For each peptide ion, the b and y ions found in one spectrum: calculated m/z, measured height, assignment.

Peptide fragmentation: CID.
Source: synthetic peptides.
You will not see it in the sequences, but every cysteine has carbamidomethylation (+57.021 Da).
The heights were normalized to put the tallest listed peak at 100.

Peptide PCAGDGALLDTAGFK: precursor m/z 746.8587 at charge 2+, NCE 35
258.0907 23 b2
294.1812 2 y2
329.1278 12 b3
351.2027 8 y3
386.1493 9 b4
422.2398 7 y4
501.1762 63 b5
523.2875 48 y5
554.2877 2 y11++
558.1977 2 b6
629.2348 10 b7
638.3144 28 y6
698.3323 18 y14++
751.3985 5 y7
855.4029 8 b9
864.4825 47 y8
935.5197 14 y9
970.4299 33 b10
992.5411 100 y10
1071.4775 2 b11
1107.5681 16 y11
1142.5146 3 b12
1164.5895 47 y12
1199.5361 5 b13
1235.6266 85 y13
1346.6045 3 b14
1395.6573 8 y14

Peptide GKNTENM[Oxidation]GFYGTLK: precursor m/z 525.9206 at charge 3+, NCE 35
181.1259 1 y3++
186.1237 9 b2
201.1108 2 b4++
260.1969 3 y2
265.6321 16 b5++
291.1683 4 y5++
300.1666 2 b3
322.6536 2 b6++
361.2445 4 y3
364.7025 9 y6++
393.2133 9 y7++
396.1713 35 b7++
401.2143 5 b4
418.2660 28 y4
424.6820 13 b8++
466.7310 27 y8++
498.2162 56 b9++
530.2569 2 b5
579.7479 10 b10++
581.3293 100 y5
588.2737 9 y10++
608.2586 2 b11++
638.7975 8 y11++
644.2998 8 b6
658.7824 6 b12++
695.8190 18 y12++
715.3245 4 b13++
728.3978 21 y6
785.4192 70 y7
791.3352 3 b7
848.3567 4 b8
932.4546 2 y8
995.4251 2 b9

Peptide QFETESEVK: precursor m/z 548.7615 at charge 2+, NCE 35
231.6316 31 y4++
246.1812 32 y2
276.1343 10 b2
375.2238 11 y3
405.1768 6 b3
411.1980 8 y7++
462.2558 100 y4
484.7322 1 y8++
591.2985 65 y5
635.2672 3 b5
692.3461 90 y6
821.3887 42 y7
851.3417 6 b7
950.4102 4 b8
968.4571 3 y8

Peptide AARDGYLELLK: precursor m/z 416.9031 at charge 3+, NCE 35
130.6021 4 y2++
143.0815 2 b2
147.1128 7 y1
187.1441 2 y3++
207.6084 2 b4++
251.6654 2 y4++
260.1969 9 y2
299.1826 10 b3
308.2074 43 y5++
317.6508 25 b6++
373.2809 34 y3
374.1928 43 b7++
389.7391 25 y6++
438.7141 11 b8++
471.2310 5 b5
475.7633 2 y8++
495.2562 8 b9++
502.3235 100 y4
551.7982 4 b10++
553.8138 15 y9++
589.3324 12 y10++
615.4076 52 y5
634.2944 43 b6
747.3784 8 b7
876.4210 1 b8

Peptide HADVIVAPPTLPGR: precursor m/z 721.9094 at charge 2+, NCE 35
209.1033 3 b2
324.1302 6 b3
329.1932 5 y3
423.1987 18 b4
442.2773 1 y4
501.2744 1 b10++
536.2827 29 b5
617.8613 1 y12++
634.8535 89 b13++
635.3511 43 b6
640.3777 3 y6
706.3882 79 b7
737.4304 100 y7
803.4410 2 b8
808.4676 47 y8
907.5359 51 y9
1001.5414 2 b10
1020.6201 38 y10
1114.6255 7 b11
1119.6885 10 y11
1234.7155 19 y12
1268.6997 2 b13
1305.7526 3 y13

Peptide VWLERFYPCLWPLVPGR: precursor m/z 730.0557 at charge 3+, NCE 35
286.1550 2 b2
319.7029 13 y6++
329.1932 9 y3
399.2391 2 b3
412.7425 8 y7++
428.2616 6 y4
469.2845 2 y8++
497.7609 3 b7++
528.2817 3 b4
541.3456 7 y5
546.2873 3 b8++
549.2999 2 y9++
597.8262 31 y10++
626.3026 5 b9++
638.3984 100 y6
679.3579 10 y11++
682.8446 33 b10++
684.3828 1 b5
752.8921 2 y12++
775.8843 98 b11++
824.4777 20 y7
830.9427 2 y13++
831.4512 4 b6
880.9527 5 b13++
895.4640 3 y14++
930.4869 20 b14++
937.5618 3 y8
952.0060 17 y15++
979.0133 2 b15++
994.5145 17 b7
1045.0457 2 y16++
1097.5924 1 y9
1194.6453 1 y10
1251.5979 2 b9
1364.6820 7 b10
1550.7614 8 b11

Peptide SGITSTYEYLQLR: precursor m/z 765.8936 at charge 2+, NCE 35
288.2030 29 y2
359.1925 21 b4
416.2616 57 y3
529.3456 57 y4
543.2849 7 y8++
547.2722 29 b6
637.3248 29 y10++
692.4090 71 y5
693.8668 50 y11++
710.3356 21 b7
722.3776 14 y12++
821.4516 79 y6
839.3781 14 b8
984.5149 100 y7
1002.4415 21 b9
1085.5626 50 y8
1115.5255 43 b10
1172.5946 64 y9
1243.5841 21 b11
1273.6423 36 y10
1356.6682 14 b12

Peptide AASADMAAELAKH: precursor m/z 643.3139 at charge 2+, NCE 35
230.1135 4 b3
284.1717 7 y2
301.1506 4 b4
355.2088 10 y3
370.2085 3 y7++
416.1776 10 b5
435.7287 6 y8++
468.2929 16 y4
493.2422 8 y9++
528.7607 35 y10++
547.2181 10 b6
572.2768 100 y11++
597.3355 17 y5
607.7953 9 y12++
618.2552 11 b7
668.3726 28 y6
689.2923 5 b8
739.4097 38 y7
818.3349 11 b9
870.4502 32 y8
931.4189 16 b10
985.4772 30 y9
1002.4561 22 b11
1056.5143 7 y10
1130.5510 10 b12
1143.5463 8 y11

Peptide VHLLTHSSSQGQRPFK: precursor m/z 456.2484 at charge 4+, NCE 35
237.1346 22 b2
338.2005 2 y5++
350.2187 6 b3
351.2083 8 b6++
391.2340 2 y3
394.7243 3 b7++
420.2144 8 y11+++
438.2403 2 b8++
474.2565 2 y8++
477.9199 2 b13+++
491.5917 12 y13+++
510.2708 1 b14+++
517.7725 17 y9++
529.2864 100 y14+++
547.3351 2 y4
559.2936 12 b15+++
561.2885 23 y10++
564.3504 2 b5
574.9727 21 y15+++
629.8180 6 y11++
680.3419 13 y12++
732.4152 2 y6
736.8839 3 y13++

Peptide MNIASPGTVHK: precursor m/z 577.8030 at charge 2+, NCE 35
246.0907 46 b2
284.1717 5 y2
359.1747 32 b3
363.2007 2 y7++
383.2401 4 y3
430.2119 14 b4
455.2613 18 y9++
484.2878 3 y4
504.7502 2 b10++
512.2827 15 y10++
517.2439 21 b5
541.3093 6 y5
638.3621 78 y6
671.3181 1 b7
725.3940 80 y7
772.3658 2 b8
796.4312 100 y8
871.4342 4 b9
909.5153 33 y9
1008.4931 12 b10
1023.5582 4 y10